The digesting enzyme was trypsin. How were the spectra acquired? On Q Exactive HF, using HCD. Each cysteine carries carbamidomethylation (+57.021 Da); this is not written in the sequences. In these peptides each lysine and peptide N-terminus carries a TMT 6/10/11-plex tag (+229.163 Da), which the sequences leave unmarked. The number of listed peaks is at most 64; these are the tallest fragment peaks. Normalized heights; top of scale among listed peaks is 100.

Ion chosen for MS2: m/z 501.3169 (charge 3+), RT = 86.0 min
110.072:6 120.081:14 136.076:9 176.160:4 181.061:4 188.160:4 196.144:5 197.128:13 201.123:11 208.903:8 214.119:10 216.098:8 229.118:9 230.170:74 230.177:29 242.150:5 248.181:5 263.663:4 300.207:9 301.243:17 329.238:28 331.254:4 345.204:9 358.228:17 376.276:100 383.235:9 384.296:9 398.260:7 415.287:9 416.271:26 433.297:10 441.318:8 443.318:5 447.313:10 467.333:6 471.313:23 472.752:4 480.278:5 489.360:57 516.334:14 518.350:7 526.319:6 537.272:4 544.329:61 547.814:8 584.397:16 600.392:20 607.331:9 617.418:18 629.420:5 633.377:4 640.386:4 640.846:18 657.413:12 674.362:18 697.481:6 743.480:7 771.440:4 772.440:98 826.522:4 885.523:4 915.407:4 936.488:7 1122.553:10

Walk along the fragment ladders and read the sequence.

The precursor appears at m/z 501.3169 with charge 3+; its neutral mass is 1500.929 Da.

The y-ion series, read from the C-terminus, with a start of 19.018 (water plus a proton):
y1 376.276: +357.258 = K(+229.16)
y2 489.360: +113.084 = L/I
y3 617.418: +128.058 = Q
Taking the last y ion from MH+ leaves 884.52 = a stretch of undetermined residues

Reading from the N-terminal end, the b series starts at a proton (1.007):
b1 329.238: +328.231 = V with the terminal +229.16
b2 416.271: +87.033 = S
b3 544.329: +128.058 = Q
b4 657.413: +113.084 = L/I
b5 772.440: +115.027 = D
b6 885.523: +113.083 = L/I
Subtract the last b ion from the whole peptide (MH+, less water): 598.40 = a stretch of undetermined residues

The peptide VSQLDIQIK is the match, with a theoretical mass of 1500.928 Da. Note that the steps do not separate L from I.

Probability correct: 99%
Fragment assignments:
m/z 376.276: y1
m/z 772.440: b5
m/z 230.170: whole tag
m/z 544.329: b3
m/z 489.360: y2
m/z 329.238: b1
m/z 416.271: b2
m/z 600.392: y3-NH3
m/z 617.418: y3
m/z 301.243: a1
m/z 516.334: a3
m/z 657.413: b4
m/z 201.123: LD-CO internal
m/z 229.118: LD internal
m/z 216.098: SQ internal
m/z 398.260: b2-H2O
m/z 526.319: b3-H2O
m/z 629.420: a4
m/z 242.150: QL internal
m/z 885.523: b6
m/z 640.386: b4-NH3